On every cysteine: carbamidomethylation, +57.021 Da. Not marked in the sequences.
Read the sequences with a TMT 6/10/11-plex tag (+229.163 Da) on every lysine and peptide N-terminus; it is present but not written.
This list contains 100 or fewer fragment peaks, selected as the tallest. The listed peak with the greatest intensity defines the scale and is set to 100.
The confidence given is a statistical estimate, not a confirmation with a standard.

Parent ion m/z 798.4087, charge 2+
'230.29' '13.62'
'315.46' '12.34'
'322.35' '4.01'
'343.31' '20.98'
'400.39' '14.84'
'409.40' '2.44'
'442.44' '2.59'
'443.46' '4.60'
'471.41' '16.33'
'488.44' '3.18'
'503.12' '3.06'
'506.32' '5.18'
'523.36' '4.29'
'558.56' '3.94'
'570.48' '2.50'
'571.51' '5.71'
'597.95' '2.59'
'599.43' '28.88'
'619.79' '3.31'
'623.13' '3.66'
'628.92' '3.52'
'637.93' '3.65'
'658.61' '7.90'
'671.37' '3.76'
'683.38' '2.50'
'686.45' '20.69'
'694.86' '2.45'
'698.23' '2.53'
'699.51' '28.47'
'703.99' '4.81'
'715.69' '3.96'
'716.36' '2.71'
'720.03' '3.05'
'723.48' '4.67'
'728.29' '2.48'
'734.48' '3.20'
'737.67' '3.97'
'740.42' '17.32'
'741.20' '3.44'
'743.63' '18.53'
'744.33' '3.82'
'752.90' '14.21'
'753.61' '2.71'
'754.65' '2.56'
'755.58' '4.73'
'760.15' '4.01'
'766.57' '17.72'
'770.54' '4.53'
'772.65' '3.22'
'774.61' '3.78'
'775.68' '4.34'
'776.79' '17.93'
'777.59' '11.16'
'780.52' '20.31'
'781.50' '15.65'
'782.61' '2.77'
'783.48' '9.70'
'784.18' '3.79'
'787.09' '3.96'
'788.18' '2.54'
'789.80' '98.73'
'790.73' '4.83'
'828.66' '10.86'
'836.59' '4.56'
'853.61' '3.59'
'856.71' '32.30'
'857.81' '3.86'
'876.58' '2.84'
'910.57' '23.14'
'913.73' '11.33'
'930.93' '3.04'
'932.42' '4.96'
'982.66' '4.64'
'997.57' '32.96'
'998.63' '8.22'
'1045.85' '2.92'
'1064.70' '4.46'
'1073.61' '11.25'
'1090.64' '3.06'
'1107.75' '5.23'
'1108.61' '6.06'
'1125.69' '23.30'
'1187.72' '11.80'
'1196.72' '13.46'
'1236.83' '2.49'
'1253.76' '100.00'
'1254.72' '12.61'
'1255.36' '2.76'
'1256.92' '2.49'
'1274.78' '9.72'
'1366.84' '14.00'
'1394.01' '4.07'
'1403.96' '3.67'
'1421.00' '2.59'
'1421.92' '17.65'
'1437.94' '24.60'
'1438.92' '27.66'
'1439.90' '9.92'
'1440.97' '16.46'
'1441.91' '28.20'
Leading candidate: IGAQSGLGCNSFR
Estimated probability: 0.99
Also possible: none in contention
Formula: C64[13C]4H111N20[15N]O21S
Share of listed intensity explained: 59%
From protein: Natriuretic peptides A (Nppa, P05125)
Location: 137-149
Species: Mus musculus
Measured neutral mass: 1594.803 Da
Residues whose order the peaks leave open: none
Annotation:
- a1, 315.46
- y2, 322.35
- b1, 343.31
- b2, 400.39
- y3, 409.40
- a3, 443.46
- b3, 471.41
- y4-NH3, 506.32
- y4, 523.36
- a4, 571.51
- b4, 599.43
- a5, 658.61
- y5, 683.38
- b5, 686.45
- y6-NH3, 723.48
- y6, 740.42
- b6, 743.63
- p-H2O 2+, 789.80
- a7, 828.66
- y7, 853.61
- b7, 856.71
- b7 M+1, 857.81
- y8, 910.57
- b8, 913.73
- y9, 997.57
- y9 M+1, 998.63
- b9, 1073.61
- y10-H2O, 1107.75
- y10-NH3, 1108.61
- y10, 1125.69
- b10, 1187.72
- y11, 1196.72
- y12, 1253.76
- y12 M+1, 1254.72
- b11, 1274.78
- b12-H2O, 1403.96
- b12, 1421.92

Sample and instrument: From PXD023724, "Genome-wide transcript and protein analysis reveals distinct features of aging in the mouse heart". Origin (species): Mus musculus. Recorded for this sample: strain: Diversity Outbred; material: heart; mixed in run: 10 mice of ages 6, 12 and 18 months, both sexes. Cleavage enzyme: trypsin. The peptide ions were fragmented by CID; the mass spectrometer was Orbitrap Fusion. Fragment masses are of low resolution, good to about 0.5 m/z.